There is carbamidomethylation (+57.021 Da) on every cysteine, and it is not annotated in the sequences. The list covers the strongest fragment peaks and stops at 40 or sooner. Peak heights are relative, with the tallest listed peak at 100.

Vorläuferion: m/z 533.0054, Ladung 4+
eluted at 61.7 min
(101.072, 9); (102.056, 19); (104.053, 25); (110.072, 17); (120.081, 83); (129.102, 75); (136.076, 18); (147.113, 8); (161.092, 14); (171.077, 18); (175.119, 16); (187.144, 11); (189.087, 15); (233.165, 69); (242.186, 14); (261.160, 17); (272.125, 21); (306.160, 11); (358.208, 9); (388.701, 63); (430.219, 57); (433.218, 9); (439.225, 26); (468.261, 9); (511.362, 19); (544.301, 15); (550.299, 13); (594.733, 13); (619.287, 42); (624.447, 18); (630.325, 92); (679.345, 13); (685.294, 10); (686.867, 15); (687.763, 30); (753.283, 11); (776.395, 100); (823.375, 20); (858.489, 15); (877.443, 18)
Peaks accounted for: 175.12: y1 +R; 306.16: y2 +M; 619.29: y5 +PSE; 594.73: y10²⁺; 687.76: y12²⁺ +GE; 753.28: y13²⁺ +M; 242.19: b2 +LK; 511.36: b5 +GVI; 624.45: b6 +I; 102.06: Imm-E; 104.05: Imm-M; 110.07: Imm-H
Putative peptide: LKGVIIMGEDDDSHPSEMR [90%]
Formula: C88H145N25O32S2
Monoisotopic mass: 2127.9929 Da
Precursor mass error: -0.2 ppm
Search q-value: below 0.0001
Organism: Mus musculus
Stretches of unproven order: L1-K2, G3-I5, G8-E9, D10-H14, P15-E17
Probable co-eluting peptide: TSTPEDFIR [z=2] - 189.09: b2; 550.30: y4; 679.35: y5; 776.40: y6; 877.44: y7

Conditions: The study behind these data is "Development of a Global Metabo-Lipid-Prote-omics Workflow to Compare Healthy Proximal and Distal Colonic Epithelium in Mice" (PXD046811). The analysed material came from Mus musculus. Sample conditions: genotype: wild type; health: healthy. Digestion of the proteins employed trypsin. These are HCD spectra acquired on Q Exactive HF-X.